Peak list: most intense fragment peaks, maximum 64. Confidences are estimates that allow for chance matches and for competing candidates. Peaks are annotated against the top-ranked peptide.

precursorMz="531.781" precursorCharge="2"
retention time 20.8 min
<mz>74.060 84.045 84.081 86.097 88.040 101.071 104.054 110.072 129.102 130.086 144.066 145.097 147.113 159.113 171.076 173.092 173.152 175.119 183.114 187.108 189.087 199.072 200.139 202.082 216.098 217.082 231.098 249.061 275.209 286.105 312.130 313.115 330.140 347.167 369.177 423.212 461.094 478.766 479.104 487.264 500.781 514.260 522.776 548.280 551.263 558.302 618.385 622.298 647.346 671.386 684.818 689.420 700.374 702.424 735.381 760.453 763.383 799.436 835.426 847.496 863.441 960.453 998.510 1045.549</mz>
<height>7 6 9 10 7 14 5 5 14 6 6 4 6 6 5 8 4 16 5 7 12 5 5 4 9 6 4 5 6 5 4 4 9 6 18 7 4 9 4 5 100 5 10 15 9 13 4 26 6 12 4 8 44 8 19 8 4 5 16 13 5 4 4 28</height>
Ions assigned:
175.119 y1+ +R
548.280 y5+
647.346 y6+ +V
835.426 y8+ +ST
700.374 b7+
101.071 a1+
200.139 a2+
522.776 prec-H2O++
74.060 immonium T
84.045 immonium Q-NH3
What it could be: {"QVSTVGQTSR": "99%"}
Modifications: none
Share of listed intensity explained: 21%
Protein's organism: Homo sapiens
Measured neutral mass: 1061.547 Da

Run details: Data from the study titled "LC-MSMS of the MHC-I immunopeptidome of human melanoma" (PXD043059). The sample analysed here came from Homo sapiens. Measurement was carried out with no protease digestion. What were the spectra measured on? orbitrap.